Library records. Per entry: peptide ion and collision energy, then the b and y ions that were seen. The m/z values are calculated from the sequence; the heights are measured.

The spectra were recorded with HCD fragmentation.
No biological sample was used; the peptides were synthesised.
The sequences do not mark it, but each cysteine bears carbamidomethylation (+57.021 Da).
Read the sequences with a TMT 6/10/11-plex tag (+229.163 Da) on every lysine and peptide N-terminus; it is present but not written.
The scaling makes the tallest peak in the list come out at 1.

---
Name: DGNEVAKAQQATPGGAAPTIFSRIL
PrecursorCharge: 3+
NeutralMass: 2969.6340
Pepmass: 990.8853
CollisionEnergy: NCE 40
peaks:
- [132.102, 0.01, "y1"]
- [245.186, 0.04, "y2"]
- [345.197, 0.77, "b1"]
- [401.287, 0.08, "y3"]
- [402.219, 0.16, "b2"]
- [473.790, 0.02, "y8 2+"]
- [488.319, 0.10, "y4"]
- [516.262, 0.30, "b3"]
- [573.338, 0.12, "y11 2+"]
- [586.837, 0.82, "b7 2+"]
- [622.356, 0.54, "b8 2+"]
- [635.388, 0.17, "y5"]
- [645.304, 0.84, "b4"]
- [650.375, 0.04, "y13 2+"]
- [686.385, 0.89, "b9 2+"]
- [736.417, 0.45, "y15 2+"]
- [744.373, 0.52, "b5"]
- [748.472, 0.10, "y6"]
- [750.415, 0.97, "b10 2+"]
- [785.933, 0.55, "b11 2+"]
- [815.410, 0.39, "b6"]
- [836.457, 0.41, "b12 2+"]
- [849.519, 0.04, "y7"]
- [913.494, 0.05, "b14 2+"]
- [942.005, 0.07, "b15 2+"]
- [946.572, 0.44, "y8"]
- [977.523, 0.13, "b16 2+"]
- [1013.042, 0.10, "b17 2+"]
- [1017.609, 0.18, "y9"]
- [1078.623, 0.04, "y19 2+"]
- [1088.646, 0.07, "y10"]
- [1114.142, 0.03, "y20 2+"]
- [1145.668, 0.12, "y11"]
- [1168.634, 0.03, "b20 2+"]
- [1172.668, 0.09, "b7"]
- [1202.689, 0.17, "y12"]
- [1243.705, 0.06, "b8"]
- [1299.742, 1.00, "y13"]
- [1313.729, 0.04, "y24 2+"]
- [1371.763, 0.06, "b9"]
- [1400.790, 0.13, "y14"]
- [1471.827, 0.20, "y15"]
- [1499.822, 0.04, "b10"]
- [1599.885, 0.07, "y16"]
- [1671.907, 0.03, "b12"]
- [1727.944, 0.06, "y17"]
- [1798.981, 0.06, "y18"]

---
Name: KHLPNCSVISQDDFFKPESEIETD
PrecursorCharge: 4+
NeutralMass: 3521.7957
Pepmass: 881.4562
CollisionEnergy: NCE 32
peaks:
- [134.045, 0.15, "y1"]
- [235.092, 0.44, "y2"]
- [362.747, 0.04, "b2 2+"]
- [364.135, 0.07, "y3"]
- [419.289, 0.30, "b3 2+"]
- [432.581, 0.04, "b7 3+"]
- [524.837, 0.07, "b5 2+"]
- [587.428, 0.07, "b1"]
- [604.852, 0.04, "b6 2+"]
- [648.368, 0.15, "b7 2+"]
- [651.680, 0.04, "b13 3+"]
- [697.903, 0.44, "b8 2+"]
- [724.487, 0.11, "b2"]
- [754.445, 0.56, "b9 2+"]
- [797.961, 0.11, "b10 2+"]
- [837.571, 0.15, "b3"]
- [861.990, 0.11, "b11 2+"]
- [868.812, 1.00, "b16 3+"]
- [919.389, 0.19, "y8"]
- [944.177, 0.07, "b18 3+"]
- [977.017, 0.26, "b13 2+"]
- [1016.202, 0.22, "b20 3+"]
- [1050.551, 0.15, "b14 2+"]
- [1096.911, 0.07, "b22 3+"]
- [1302.714, 0.07, "b16 2+"]

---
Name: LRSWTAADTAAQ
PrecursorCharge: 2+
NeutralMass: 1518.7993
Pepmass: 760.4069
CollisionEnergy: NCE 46
peaks:
- [147.076, 0.54, "y1"]
- [218.114, 0.15, "y2"]
- [343.254, 0.15, "b1"]
- [472.779, 0.21, "b6 2+"]
- [499.355, 0.11, "b2"]
- [508.298, 0.16, "b7 2+"]
- [565.811, 1.00, "b8 2+"]
- [586.387, 0.04, "b3"]
- [616.335, 0.05, "b9 2+"]
- [772.467, 0.02, "b4"]
- [873.514, 0.08, "b5"]
- [944.552, 0.09, "b6"]
- [1015.589, 0.06, "b7"]
- [1130.616, 0.36, "b8"]
- [1231.663, 0.02, "b9"]

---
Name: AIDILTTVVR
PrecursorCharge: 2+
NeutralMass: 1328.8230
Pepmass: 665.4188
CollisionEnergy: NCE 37
peaks:
- [175.119, 0.62, "y1"]
- [274.187, 0.06, "y2"]
- [301.207, 0.44, "b1"]
- [373.256, 0.05, "y3"]
- [414.291, 0.18, "b2"]
- [474.303, 0.07, "y4"]
- [529.318, 1.00, "b3"]
- [575.351, 0.10, "y5"]
- [642.402, 0.68, "b4"]
- [688.435, 0.18, "y6"]
- [755.486, 0.44, "b5"]
- [801.519, 0.98, "y7"]
- [856.534, 0.19, "b6"]
- [916.546, 0.39, "y8"]
- [957.582, 0.19, "b7"]
- [1029.630, 0.39, "y9"]
- [1056.650, 0.10, "b8"]

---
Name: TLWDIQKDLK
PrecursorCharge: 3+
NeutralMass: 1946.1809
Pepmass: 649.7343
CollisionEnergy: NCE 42
peaks:
- [331.218, 0.97, "b1"]
- [376.276, 0.58, "y1"]
- [444.302, 0.65, "b2"]
- [481.326, 0.10, "y4 2+"]
- [489.360, 1.00, "y2"]
- [545.355, 0.12, "y5 2+"]
- [601.897, 0.51, "y6 2+"]
- [604.387, 0.31, "y3"]
- [630.381, 0.17, "b3"]
- [659.411, 0.13, "y7 2+"]
- [672.408, 0.05, "b7 2+"]
- [729.922, 0.29, "b8 2+"]
- [745.408, 0.94, "b4"]
- [752.450, 0.17, "y8 2+"]
- [786.464, 0.04, "b9 2+"]
- [808.992, 0.11, "y9 2+"]
- [858.492, 0.15, "b5"]
- [961.645, 0.06, "y4"]
- [986.551, 0.11, "b6"]
- [1089.703, 0.05, "y5"]
- [1202.787, 0.04, "y6"]
- [1317.814, 0.04, "y7"]
- [1458.836, 0.02, "b8"]

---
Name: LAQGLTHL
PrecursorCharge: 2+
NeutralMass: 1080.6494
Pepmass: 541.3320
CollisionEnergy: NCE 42
peaks:
- [269.161, 0.62, "y2"]
- [343.254, 0.36, "b1"]
- [370.208, 0.09, "y3"]
- [414.291, 0.34, "b2"]
- [475.785, 0.03, "b7 2+"]
- [540.314, 0.02, "y5"]
- [542.350, 0.36, "b3"]
- [599.371, 1.00, "b4"]
- [712.456, 0.52, "b5"]
- [739.410, 0.01, "y7"]
- [813.503, 0.24, "b6"]